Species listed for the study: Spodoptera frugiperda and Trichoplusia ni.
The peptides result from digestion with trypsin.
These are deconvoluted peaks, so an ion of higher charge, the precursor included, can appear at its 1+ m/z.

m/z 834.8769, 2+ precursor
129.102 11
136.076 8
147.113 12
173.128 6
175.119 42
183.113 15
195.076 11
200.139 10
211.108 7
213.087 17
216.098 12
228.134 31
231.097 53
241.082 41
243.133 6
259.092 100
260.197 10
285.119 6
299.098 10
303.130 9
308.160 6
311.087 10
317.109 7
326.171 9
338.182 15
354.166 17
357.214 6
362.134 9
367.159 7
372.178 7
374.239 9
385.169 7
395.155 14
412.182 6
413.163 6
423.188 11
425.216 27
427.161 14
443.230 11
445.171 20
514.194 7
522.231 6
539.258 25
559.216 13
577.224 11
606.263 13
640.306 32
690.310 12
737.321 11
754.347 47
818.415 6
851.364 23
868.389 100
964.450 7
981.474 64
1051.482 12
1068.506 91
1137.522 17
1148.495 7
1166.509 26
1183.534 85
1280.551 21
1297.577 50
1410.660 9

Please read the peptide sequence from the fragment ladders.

The precursor, m/z 834.8769 with charge state 2+, has neutral mass 1667.739 Da.

y-ion series, C-terminus onward, starting at 19.018 (water plus a proton):
y1 175.119: +156.101 = R
y2 338.182: +163.063 = Y
y3 425.216: +87.034 = S
y4 539.258: +114.042 = N
y5 640.306: +101.048 = T
y6 754.347: +114.041 = N
y7 868.389: +114.042 = N
y8 981.474: +113.085 = L/I
y9 1068.506: +87.032 = S
y10 1183.534: +115.028 = maybe D
y11 1297.577: +114.043 = N
y12 1410.660: +113.083 = L/I
End of the y ladder to MH+: 258.09 = maybe E + E

In the b series, reading runs from the N-terminus and begins at a proton (1.007):
b2 259.092: +258.085 = maybe E + E
b3 372.178: +113.086 = L/I

The steps fix (258.085 Da)LN(115.028 Da)SLNNTNSYR, where a mass stands for residues that they leave open. I and L are not distinguished.

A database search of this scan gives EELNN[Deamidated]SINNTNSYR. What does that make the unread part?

EE weighs 258.085, for the gap of 258.085.
N[Deamidated] weighs 115.027, for the gap of 115.028.
The peptide's calculated mass is 1667.739 Da.

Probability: 0.99
Matched peaks: imm. Y = 136.076, y1 = 175.119, internal LN-CO = 200.139, internal NT = 216.098, internal LN = 228.134, a2 = 231.097, b2-H2O = 241.082, internal EL = 243.133, b2 = 259.092, internal TNS-H2O = 285.119, internal NN[Deamidated]S-H2O = 299.098, internal TNS = 303.130, internal NN[Deamidated]S = 317.109, y2 = 338.182, b3-H2O = 354.166, b3 = 372.178, y3 = 425.216, y4-NH3 = 522.231, y4 = 539.258, y5 = 640.306, y6-NH3 = 737.321, y6 = 754.347, y7-NH3 = 851.364, y7 = 868.389, y8-NH3 = 964.450, y8 = 981.474, y9-NH3 = 1051.482, y9 = 1068.506, y10-NH3 = 1166.509, y10 = 1183.534, y11-NH3 = 1280.551, y11 = 1297.577, y12 = 1410.660